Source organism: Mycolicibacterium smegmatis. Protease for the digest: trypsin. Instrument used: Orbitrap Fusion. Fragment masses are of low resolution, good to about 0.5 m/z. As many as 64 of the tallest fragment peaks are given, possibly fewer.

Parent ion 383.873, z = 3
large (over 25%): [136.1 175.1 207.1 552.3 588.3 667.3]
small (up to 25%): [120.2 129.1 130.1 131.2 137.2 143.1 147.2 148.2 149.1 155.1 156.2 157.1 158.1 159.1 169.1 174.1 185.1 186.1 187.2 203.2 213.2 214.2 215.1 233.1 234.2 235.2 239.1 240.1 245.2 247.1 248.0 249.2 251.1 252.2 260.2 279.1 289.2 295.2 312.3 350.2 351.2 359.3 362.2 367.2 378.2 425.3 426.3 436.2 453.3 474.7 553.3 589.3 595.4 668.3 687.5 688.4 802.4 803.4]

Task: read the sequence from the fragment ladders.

For the precursor at m/z 383.873 in charge state 3+, the neutral mass is 1148.597 Da.

Reading the y ions from the C-terminus, with water plus a proton (19.018) as the start:
y1 175.1: +156.1 = R
y2 312.3: +137.2 = H
y3 425.3: +113.0 = L/I
y4 588.3: +163.0 = Y
y5 687.5: +99.2 = V
y6 802.4: +114.9 = D
Subtracting the last y ion from MH+: 347.2 = a gap, not read here

The steps fix (347.2 Da)DVYLHR, where a mass stands for residues that they leave open. L stands for leucine or isoleucine, which have the same mass.

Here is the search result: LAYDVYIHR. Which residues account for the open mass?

347.2: LAY, 347.185 by calculation
The peptide's calculated mass is 1148.598 Da.

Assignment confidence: 99%
Interpreted peaks:
136.1	Imm-Y
157.1	a2 or y1-H2O
175.1	y1
185.1	b2
213.2	y3(2+)
312.3	y2
425.3	y3
426.3	y3+i
588.3	y4
589.3	y4+i
687.5	y5
688.4	y5+i
802.4	y6